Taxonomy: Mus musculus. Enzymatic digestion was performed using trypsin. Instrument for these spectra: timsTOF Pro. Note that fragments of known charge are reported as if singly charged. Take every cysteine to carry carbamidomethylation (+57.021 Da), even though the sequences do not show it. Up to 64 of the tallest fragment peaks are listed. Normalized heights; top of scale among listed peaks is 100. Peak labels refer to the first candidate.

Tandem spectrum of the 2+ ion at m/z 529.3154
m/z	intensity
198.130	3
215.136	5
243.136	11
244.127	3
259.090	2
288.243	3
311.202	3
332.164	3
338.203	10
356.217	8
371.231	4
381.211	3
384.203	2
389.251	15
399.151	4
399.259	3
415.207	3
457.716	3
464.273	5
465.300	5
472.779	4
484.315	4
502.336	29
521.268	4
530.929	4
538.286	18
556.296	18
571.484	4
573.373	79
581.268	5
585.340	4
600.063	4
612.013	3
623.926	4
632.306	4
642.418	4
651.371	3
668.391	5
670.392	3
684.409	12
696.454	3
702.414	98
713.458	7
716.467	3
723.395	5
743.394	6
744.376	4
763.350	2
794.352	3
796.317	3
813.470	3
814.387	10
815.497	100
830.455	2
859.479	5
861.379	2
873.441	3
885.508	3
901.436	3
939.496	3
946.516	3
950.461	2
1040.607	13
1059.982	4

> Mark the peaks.
389.25: y2 +K[hydroxyisobutyryl]R | 502.34: y3 +I | 573.37: y4 +A | 702.41: y5 +E | 815.50: y6 +L | 243.14: b2 +EL | 356.22: b3 +L | 556.30: b5 +EA | 684.41: y5-H2O | 338.20: b3-H2O | 538.29: b5-H2O | 651.37: b6-H2O | 215.14: a2 | 399.26: internal-AIK[hydroxyisobutyryl]

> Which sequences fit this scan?
ELLEAIK[hydroxyisobutyryl]R (confidence 0.90)

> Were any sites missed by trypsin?
Zero.